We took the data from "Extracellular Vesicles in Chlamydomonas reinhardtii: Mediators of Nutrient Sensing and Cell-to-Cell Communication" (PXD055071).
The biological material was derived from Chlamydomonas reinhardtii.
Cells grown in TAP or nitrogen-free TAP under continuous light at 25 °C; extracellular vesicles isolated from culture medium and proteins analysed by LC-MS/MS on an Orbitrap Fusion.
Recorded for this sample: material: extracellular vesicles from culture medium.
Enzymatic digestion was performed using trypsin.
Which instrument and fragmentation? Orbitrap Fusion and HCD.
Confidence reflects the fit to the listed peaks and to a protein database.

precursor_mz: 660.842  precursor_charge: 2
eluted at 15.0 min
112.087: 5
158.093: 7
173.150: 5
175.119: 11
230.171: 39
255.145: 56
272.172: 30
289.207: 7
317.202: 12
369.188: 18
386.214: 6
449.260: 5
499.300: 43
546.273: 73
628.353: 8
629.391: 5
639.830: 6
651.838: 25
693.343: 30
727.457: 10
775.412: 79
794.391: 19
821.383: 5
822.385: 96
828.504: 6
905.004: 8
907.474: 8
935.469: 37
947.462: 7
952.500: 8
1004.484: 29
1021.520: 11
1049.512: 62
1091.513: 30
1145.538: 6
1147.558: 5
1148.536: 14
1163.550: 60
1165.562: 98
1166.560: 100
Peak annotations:
| m/z | ion |
|---|---|
| 175.119 | y1 +R |
| 272.172 | y2 +P |
| 386.214 | y3 +N |
| 499.300 | y4 +L |
| 775.412 | y6 +FE |
| 947.462 | y8 +GD |
| 1004.484 | y9 +G |
| 317.202 | b1 +(tmt)-S |
| 546.273 | b4 +GGD |
| 693.343 | b5 +F |
| 822.385 | b6 +E |
| 935.469 | b7 +L |
| 1049.512 | b8 +N |
| 158.093 | y1-17 |
| 255.145 | y2-17 |
| 369.188 | y3-17 |
| 289.207 | a1 |
| 794.391 | a6 |
| 907.474 | a7 |
| 1021.520 | a8 |
| 651.838 | precursor-18^2+ |
| 112.087 | imm R-17 |
| 230.171 | cleaved tag |
Possible sequences:
* (tmt)-SGGDFELNPR | 99%
Modified residues: a TMT 6/10/11-plex tag on the N-terminus | Calculated monoisotopic mass: 1319.6673 Da | Intensity explained: 65% | Bond coverage: 8 of 9 | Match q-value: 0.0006 | Residues whose order the peaks leave open: G3-D4